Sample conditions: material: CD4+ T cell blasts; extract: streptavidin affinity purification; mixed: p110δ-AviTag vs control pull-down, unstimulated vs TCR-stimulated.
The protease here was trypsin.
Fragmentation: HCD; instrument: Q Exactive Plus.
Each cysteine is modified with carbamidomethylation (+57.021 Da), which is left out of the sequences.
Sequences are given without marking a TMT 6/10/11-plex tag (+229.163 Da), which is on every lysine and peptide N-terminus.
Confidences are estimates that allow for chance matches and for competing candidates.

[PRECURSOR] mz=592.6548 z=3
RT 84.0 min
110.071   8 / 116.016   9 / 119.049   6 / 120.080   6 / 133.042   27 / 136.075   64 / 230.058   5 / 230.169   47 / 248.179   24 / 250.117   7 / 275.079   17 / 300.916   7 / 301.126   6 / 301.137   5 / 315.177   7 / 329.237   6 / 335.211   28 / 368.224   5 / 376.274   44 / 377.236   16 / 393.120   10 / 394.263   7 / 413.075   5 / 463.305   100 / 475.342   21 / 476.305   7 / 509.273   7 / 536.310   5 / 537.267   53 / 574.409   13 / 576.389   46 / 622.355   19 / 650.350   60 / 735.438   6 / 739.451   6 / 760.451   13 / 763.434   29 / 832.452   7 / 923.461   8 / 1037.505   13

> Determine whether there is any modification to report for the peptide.
No, nothing to report.

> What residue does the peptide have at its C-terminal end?
Lysine, symbol K.

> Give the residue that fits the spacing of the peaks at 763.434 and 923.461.
The spacing comes out at 160.027. That corresponds to cysteine (C) with carbamidomethylation, residue mass 160.031.

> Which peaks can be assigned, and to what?
376.27 is y1 +K | 463.31 is y2 +S | 576.39 is y3 +L | 739.45 is y4 +Y | 377.24 is b1 +F | 537.27 is b2 +C | 650.35 is b3 +L | 763.43 is b4 +I | 923.46 is b5 +C | 1037.51 is b6 +N | 509.27 is a2 | 622.36 is a3 | 735.44 is a4 | 275.08 is internal CN | 120.08 is imm(F) | 133.04 is imm(C(cam)) | 136.08 is imm(Y) | 230.17 is intact tag

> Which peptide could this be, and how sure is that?
FCLICNYLSK (near certain)

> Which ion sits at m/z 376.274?
The signal at m/z 376.274 is annotated y1: the last residue (K), charge 1+.

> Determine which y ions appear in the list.
y1, y2, y3 and y4.